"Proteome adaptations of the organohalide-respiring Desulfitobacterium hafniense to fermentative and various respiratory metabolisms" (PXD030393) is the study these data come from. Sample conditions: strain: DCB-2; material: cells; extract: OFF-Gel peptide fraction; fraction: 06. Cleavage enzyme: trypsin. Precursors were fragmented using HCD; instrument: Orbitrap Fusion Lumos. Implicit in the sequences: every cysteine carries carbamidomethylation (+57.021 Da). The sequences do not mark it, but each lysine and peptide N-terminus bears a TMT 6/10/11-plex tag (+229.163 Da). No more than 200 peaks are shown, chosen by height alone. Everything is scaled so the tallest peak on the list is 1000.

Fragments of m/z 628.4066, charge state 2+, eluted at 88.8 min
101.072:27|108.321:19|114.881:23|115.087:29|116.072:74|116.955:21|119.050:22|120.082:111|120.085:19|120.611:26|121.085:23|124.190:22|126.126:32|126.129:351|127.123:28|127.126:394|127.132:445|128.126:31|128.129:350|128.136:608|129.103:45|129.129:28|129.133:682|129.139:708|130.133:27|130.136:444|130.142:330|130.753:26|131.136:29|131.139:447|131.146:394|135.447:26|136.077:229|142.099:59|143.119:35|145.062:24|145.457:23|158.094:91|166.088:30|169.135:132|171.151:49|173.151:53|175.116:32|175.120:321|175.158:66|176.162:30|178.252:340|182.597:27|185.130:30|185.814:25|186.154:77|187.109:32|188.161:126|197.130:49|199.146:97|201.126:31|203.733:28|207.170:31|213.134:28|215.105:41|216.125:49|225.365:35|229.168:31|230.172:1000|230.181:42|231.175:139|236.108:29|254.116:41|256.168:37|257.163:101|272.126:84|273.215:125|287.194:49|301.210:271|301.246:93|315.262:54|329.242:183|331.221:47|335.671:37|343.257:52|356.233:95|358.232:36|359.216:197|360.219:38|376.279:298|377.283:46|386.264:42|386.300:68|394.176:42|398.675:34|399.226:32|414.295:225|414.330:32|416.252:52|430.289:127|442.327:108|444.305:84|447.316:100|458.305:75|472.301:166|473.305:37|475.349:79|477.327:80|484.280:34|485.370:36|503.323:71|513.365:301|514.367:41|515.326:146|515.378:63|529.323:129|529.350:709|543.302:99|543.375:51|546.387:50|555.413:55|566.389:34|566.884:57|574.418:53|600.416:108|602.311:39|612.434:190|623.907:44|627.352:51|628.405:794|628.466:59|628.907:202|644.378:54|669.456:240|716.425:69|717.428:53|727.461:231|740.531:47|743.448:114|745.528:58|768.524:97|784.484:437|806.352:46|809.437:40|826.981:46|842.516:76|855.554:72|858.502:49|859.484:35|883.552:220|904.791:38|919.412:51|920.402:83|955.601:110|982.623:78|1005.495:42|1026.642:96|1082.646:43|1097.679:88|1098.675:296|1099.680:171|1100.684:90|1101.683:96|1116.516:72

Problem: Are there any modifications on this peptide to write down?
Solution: No reportable modification.

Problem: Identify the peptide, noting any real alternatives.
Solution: ALVVDGVVVR
Probability: 0.99

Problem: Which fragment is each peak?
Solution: y1 (175.120) | y5 (529.350) | y6 (644.378) | y7 (743.448) | y8 (842.516) | y9 (955.601) | b1 (301.210) | b2 (414.295) | b3 (513.365) | b4 (612.434) | b5 (727.461) | b6 (784.484) | b7 (883.552) | b8 (982.623) | y1-NH3 (158.094) | y2-NH3 (257.163) | y3-NH3 (356.233) | a1 (273.215) | a2 (386.300) | a3 (485.370) | a7 (855.554) | p^2+ (628.405) | int(GVV) (256.168) | int(VDG) (272.126) | cleaved tag (230.172) | tag reporter (126.126) | tag reporter (126.129) | tag reporter (127.123) | tag reporter (127.126) | tag reporter (127.132) | tag reporter (128.126) | tag reporter (128.129) | tag reporter (128.136) | tag reporter (129.129) | tag reporter (129.133) | tag reporter (129.139) | tag reporter (130.133) | tag reporter (130.136) | tag reporter (130.142) | tag reporter (131.136) | tag reporter (131.139) | tag reporter (131.146) | cleaved tag M+1 (231.175) | b3 M+1 (514.367) | p^2+ M+1 (628.907)

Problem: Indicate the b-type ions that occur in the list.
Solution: b1, b2, b3, b4, b5, b6, b7 and b8.

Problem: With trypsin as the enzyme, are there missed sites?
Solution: None.